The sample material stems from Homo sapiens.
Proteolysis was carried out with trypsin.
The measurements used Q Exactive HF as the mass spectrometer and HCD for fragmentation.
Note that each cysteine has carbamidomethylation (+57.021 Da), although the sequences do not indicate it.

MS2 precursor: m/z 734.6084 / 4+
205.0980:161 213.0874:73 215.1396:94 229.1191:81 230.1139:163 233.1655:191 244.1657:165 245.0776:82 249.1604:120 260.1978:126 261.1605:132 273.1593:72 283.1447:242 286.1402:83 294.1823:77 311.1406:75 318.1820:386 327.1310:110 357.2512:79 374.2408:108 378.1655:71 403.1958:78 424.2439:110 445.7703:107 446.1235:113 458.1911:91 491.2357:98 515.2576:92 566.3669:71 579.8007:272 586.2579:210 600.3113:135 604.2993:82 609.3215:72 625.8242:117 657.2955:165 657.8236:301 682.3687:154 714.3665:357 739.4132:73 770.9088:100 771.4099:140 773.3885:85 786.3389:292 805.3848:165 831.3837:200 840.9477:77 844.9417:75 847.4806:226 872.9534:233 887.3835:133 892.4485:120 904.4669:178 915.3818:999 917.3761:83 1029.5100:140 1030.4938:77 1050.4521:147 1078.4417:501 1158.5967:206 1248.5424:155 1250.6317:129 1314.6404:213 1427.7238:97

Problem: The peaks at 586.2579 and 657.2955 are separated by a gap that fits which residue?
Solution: The match is alanine (A): gap 71.0376, residue mass 71.0371.

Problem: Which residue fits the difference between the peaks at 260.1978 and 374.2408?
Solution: Peak-to-peak difference 114.0430; matches asparagine (N), residue mass 114.0429.

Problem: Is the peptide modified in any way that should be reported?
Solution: Yes; deamidation on N15 and oxidation on M21.

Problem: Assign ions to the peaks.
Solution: 205.0980 (int GF); 229.1191 (int LN(deam)); 233.1655 (int FI-CO); 244.1657 (y4++); 245.0776 (int ED); 260.1978 (y2); 261.1605 (int FI); 286.1402 (int LN(deam)G); 318.1820 (int LGF); 374.2408 (y3); 458.1911 (b8++); 515.2576 (y8++); 586.2579 (b5); 600.3113 (y10++); 625.8242 (y11-CH4SO++); 657.2955 (b6); 657.8236 (y11++); 682.3687 (y12-CH4SO++); 714.3665 (y12++); 770.9088 (y13++); 771.4099 (y13++ isotope); 786.3389 (b7); 872.9534 (y15++); 887.3835 (a8); 892.4485 (y7); 915.3818 (b8); 1029.5100 (y8); 1050.4521 (a9); 1078.4417 (b9); 1248.5424 (b11); 1314.6404 (y11); 1427.7238 (y12)

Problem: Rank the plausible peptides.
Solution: GRQEDAEEYLGFILN(deam)GLHEEM(ox)LNLK (0.99)

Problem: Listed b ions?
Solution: b5, b6, b7, b8, b9 and b11.

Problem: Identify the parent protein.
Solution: Ubiquitin carboxyl-terminal hydrolase 10 (USP10, Q14694), residues 519 to 543.

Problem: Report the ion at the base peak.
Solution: At m/z 915.3818: b8, corresponding to the first 8 residues (GRQEDAEE), charge 1+.

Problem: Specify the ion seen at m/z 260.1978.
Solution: Assignment for m/z 260.1978: y2, i.e. the last 2 residues (LK), charge 1+.